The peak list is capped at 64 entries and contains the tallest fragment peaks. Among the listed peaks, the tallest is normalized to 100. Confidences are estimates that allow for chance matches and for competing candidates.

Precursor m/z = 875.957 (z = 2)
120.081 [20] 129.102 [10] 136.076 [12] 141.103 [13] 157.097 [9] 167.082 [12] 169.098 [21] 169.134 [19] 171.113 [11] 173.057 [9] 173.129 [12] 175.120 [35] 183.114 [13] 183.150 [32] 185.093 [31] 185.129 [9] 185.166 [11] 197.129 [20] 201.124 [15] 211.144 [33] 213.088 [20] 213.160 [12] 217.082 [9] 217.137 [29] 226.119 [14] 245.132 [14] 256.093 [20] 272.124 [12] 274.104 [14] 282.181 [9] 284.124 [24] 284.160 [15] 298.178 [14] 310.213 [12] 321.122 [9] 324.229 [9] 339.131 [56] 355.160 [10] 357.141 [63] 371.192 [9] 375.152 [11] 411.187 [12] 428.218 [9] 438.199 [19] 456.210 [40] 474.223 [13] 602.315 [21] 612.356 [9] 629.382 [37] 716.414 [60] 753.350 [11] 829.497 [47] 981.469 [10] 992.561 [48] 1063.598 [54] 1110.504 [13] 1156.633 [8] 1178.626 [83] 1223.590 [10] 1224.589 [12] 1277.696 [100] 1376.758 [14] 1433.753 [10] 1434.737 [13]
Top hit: GDTTVVDAYLSPILMR [almost certain, 99%]
Mods: none
Elemental formula: C77H127N19O25S
Theoretical neutral mass: 1749.8971 Da
Intensity explained: 65%
Bond coverage: 11 of 15
Protein match: Hydantoinase B/oxoprolinase (L490_2794, A0ABR4RJK1)
Residues: 204-219
Neutral mass: 1749.899 Da
Order not shown by the fragments: G1-D2, P12-M15
Fragment annotation:
| m/z | ion |
|---|---|
| 136.076 | imm. Y |
| 157.097 | internal SP-28 |
| 167.082 | internal SP-18 |
| 173.057 | b2 |
| 173.129 | internal TV-28 |
| 175.120 | y1 |
| 183.114 | internal TV-18 |
| 183.150 | internal PI-28 |
| 185.093 | internal SP |
| 201.124 | internal TV |
| 211.144 | internal PI |
| 217.082 | internal DT |
| 217.137 | internal LM-28 |
| 245.132 | internal LM |
| 256.093 | b3-18 |
| 274.104 | b3 |
| 298.178 | internal LSP |
| 324.229 | internal PIL |
| 357.141 | b4-18 |
| 375.152 | b4 |
| 456.210 | b5-18 |
| 474.223 | b5 |
| 612.356 | y5-17 |
| 629.382 | y5 |
| 716.414 | y6 |
| 829.497 | y7 |
| 992.561 | y8 |
| 1063.598 | y9 |
| 1178.626 | y10 |
| 1277.696 | y11 |
| 1376.758 | y12 |

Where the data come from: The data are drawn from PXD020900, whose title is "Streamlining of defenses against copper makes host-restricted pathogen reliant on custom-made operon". Origin (species): Bordetella bronchiseptica. The sample: material: cells; medium: Stainer-Scholte medium. Enzyme: trypsin. These spectra were measured on Q Exactive.